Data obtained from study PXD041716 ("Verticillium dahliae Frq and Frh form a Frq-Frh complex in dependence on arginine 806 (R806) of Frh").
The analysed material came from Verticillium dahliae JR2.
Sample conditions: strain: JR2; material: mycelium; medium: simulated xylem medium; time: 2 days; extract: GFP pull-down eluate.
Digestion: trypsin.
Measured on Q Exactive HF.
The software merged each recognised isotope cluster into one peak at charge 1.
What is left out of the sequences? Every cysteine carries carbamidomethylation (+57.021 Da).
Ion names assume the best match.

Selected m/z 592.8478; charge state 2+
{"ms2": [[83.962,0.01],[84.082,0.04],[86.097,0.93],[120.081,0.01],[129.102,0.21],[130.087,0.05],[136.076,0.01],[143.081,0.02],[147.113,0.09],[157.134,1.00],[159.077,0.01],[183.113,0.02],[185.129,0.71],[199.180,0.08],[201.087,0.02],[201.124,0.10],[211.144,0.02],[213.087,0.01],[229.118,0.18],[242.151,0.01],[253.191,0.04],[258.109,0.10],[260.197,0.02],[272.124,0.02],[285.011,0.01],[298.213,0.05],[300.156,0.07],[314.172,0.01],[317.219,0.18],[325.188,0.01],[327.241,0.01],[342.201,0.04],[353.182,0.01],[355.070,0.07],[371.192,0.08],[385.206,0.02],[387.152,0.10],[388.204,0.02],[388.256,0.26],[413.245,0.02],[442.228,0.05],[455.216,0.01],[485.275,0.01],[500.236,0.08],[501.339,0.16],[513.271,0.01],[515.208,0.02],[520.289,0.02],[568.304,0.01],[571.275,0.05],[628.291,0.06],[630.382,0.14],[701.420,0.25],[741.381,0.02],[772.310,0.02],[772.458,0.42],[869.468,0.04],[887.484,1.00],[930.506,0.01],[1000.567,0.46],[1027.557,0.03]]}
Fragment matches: 157.13 -> a2 | 887.48 -> y9 | 86.10 -> immonium L/I | 185.13 -> b2 | 1000.57 -> y10 | 772.46 -> y8 | 388.26 -> y4 | 701.42 -> y7 | 129.10 -> y1-H2O | 317.22 -> y3 | 229.12 -> internal ID | 501.34 -> y5 | 630.38 -> y6 | 387.15 -> internal DAAE | 258.11 -> internal DAA | 201.12 -> internal ID-CO | 147.11 -> y1 | 371.19 -> internal IDAA | 300.16 -> internal IDA | 298.21 -> b3 | 130.09 -> y1-NH3 | 342.20 -> internal LID | 84.08 -> immonium K-NH3 | 869.47 -> y9-H2O | 260.20 -> y2 | 201.09 -> internal AE | 385.21 -> internal AAEI | 143.08 -> internal AA | 272.12 -> internal AAE | 242.15 -> internal IAG | 314.17 -> internal AEI
Top hit: ALIDAAEIAGLK
ID confidence: secure
PTMs: none | Molecular formula: C53H93N13O17 | Monoisotopic mass: 1183.6812 Da | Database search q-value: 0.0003 | Neutral mass: 1183.681 Da